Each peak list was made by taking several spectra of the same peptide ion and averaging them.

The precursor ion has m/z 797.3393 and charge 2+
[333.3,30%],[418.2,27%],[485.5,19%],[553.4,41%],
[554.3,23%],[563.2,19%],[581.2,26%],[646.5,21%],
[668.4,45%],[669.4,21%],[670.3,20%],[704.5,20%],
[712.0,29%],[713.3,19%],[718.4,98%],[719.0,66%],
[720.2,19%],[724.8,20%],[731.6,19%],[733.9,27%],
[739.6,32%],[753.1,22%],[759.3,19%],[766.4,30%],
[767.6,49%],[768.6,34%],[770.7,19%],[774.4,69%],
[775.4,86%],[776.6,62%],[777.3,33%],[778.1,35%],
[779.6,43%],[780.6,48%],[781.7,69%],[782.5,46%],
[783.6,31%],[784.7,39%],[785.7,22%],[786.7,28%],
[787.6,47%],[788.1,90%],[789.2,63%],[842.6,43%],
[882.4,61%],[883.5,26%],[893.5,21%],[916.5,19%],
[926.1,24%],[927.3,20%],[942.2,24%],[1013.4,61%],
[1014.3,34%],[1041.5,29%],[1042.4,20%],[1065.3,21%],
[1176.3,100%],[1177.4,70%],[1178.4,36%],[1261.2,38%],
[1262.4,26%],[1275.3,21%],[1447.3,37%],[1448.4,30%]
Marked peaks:
m/z 333.3: y2+
m/z 418.2: b4+
m/z 553.4: y4+
m/z 563.2: b5-H2O+
m/z 581.2: b5+
m/z 668.4: y5+
m/z 669.4: y5+ 13C
m/z 718.4: y11++
m/z 767.6: y6+
m/z 788.1: parent-H2O++
m/z 882.4: y7+
m/z 883.5: y7+ 13C
m/z 1013.4: y8+
m/z 1014.3: y8+ 13C
m/z 1041.5: b9+
m/z 1042.4: b9+ 13C
m/z 1176.3: y9+
m/z 1177.4: y9+ 13C
Interpretation: SAC(+57.02)VYMDVDGYWK
Est. probability: 99%
Competing matches: nothing close
Modifications: carbamidomethylation on C3; Molecular formula: C71H100N16O22S2; Theoretical neutral mass: 1592.6640 Da; Matched intensity: 35%; Stretches of unproven order: S1-A2, C3-V4, G10-Y11, W12-K13

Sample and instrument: The biological source of the sample is Rattus norvegicus. Dissociation method: CID. Fragments were measured at unit resolution, so match them within 0.5 m/z.